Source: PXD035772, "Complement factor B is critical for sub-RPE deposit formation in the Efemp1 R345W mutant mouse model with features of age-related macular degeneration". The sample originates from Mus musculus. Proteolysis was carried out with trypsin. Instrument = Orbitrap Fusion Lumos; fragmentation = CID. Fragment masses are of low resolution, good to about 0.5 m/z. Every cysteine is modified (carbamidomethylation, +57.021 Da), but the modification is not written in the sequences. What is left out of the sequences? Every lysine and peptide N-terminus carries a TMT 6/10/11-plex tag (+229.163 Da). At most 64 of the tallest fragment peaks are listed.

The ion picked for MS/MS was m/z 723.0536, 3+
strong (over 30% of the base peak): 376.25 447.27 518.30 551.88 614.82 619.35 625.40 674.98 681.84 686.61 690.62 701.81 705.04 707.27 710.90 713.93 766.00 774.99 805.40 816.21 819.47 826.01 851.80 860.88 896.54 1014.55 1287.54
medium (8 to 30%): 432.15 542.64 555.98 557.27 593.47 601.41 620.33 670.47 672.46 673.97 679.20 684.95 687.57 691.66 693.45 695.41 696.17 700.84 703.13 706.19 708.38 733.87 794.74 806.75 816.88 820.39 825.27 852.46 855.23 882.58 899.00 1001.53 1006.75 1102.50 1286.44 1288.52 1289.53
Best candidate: TSYHTPADM(+15.99)LSVTAAK (prob. 0.99)
PTMs: oxidation on M9
Elemental formula: C89[13C]8H157N21[15N]2O30S
Calculated mass: 2166.1397 Da
Precursor mass error: -0.3 ppm
Share of listed intensity explained: 42%
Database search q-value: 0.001
Protein: Nebulin (Neb, A0A571BF58)
Residues: 2106-2121
Organism: Mus musculus
Observed mass: 2166.139 Da
Interpreted peaks: 376.25 y1, 447.27 y2, 518.30 y3, 551.88 b8++, 601.41 y4-H2O, 619.35 y4, 620.33 y4 M+1, 625.40 b9++, 674.98 y11++, 681.84 b10++, 766.00 b12-H2O++, 774.99 b12++, 805.40 y6, 819.47 b5, 820.39 b5 M+1, 825.27 b13++, 860.88 b14++, 896.54 b15++, 1102.50 b8